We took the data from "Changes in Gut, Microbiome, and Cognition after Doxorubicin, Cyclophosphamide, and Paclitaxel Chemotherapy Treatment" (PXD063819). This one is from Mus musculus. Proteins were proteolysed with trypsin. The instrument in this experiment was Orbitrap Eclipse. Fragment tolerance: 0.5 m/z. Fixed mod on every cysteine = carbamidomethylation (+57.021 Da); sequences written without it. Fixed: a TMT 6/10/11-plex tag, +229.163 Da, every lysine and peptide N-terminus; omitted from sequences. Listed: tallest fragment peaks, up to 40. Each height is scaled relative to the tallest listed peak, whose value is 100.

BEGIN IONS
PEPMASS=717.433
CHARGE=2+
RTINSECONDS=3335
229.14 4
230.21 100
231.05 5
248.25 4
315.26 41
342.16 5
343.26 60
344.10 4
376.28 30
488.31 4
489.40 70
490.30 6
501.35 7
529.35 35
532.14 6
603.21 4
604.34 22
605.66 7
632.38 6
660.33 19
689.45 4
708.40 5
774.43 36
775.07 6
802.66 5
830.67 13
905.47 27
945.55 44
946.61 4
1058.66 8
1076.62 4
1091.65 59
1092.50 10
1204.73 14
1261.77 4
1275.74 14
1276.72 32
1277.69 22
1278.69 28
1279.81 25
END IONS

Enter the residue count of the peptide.
8 residues long.

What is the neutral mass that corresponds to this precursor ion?
The value is 1432.851 Da, the product of (m/z − 1.00728) and 2.

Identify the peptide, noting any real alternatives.
IWMGIDLK
Match probability: 99%

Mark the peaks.
* 376.28 = y1
* 489.40 = y2
* 604.34 = y3
* 774.43 = y5
* 905.47 = y6
* 1091.65 = y7
* 343.26 = b1
* 529.35 = b2
* 660.33 = b3
* 830.67 = b5
* 945.55 = b6
* 1058.66 = b7
* 315.26 = a1
* 501.35 = a2
* 632.38 = a3
* 689.45 = a4
* 708.40 = precursor-H2O²⁺
* 490.30 = y2+i
* 946.61 = b6+i
* 1092.50 = y7+i